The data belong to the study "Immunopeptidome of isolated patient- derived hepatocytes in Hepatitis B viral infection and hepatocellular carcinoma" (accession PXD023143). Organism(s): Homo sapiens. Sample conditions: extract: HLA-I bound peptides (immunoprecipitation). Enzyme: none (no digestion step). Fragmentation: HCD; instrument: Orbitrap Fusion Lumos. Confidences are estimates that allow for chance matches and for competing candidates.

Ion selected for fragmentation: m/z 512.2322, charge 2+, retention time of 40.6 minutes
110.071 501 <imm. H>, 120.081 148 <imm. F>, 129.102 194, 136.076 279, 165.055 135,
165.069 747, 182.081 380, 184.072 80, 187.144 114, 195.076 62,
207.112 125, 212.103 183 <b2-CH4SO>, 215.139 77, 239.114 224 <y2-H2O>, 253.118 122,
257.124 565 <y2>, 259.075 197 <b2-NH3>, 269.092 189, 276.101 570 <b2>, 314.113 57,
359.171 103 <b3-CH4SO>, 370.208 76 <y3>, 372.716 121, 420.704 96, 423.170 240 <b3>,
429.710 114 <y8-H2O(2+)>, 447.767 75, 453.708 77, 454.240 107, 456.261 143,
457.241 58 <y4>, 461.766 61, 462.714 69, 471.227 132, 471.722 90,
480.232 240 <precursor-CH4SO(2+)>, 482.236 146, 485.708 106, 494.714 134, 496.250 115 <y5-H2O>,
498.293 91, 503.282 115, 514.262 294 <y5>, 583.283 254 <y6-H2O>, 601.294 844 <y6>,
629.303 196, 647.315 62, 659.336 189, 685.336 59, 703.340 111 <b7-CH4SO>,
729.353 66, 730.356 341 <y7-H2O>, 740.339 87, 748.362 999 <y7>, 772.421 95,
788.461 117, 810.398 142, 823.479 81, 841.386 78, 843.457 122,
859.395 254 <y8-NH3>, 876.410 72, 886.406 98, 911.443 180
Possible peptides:
- M[Oxidation]QFSGSLHT (confidence 99%)
Elemental formula: C43H66N12O15S
Explained intensity: 53%
Bonds covered: 6 of 8
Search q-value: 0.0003
Protein's organism: Homo sapiens
Measured neutral mass: 1022.450 Da
Order not fixed by the main ion series: M1-Q2, H8-T9
Probable co-eluting peptide: ITDKNSLAY (2+, m/z 512.77): y1 182.081, b2 215.139, y2 253.118, b6 659.336, b7 772.421, y7 810.398, b8 843.457, y8 911.443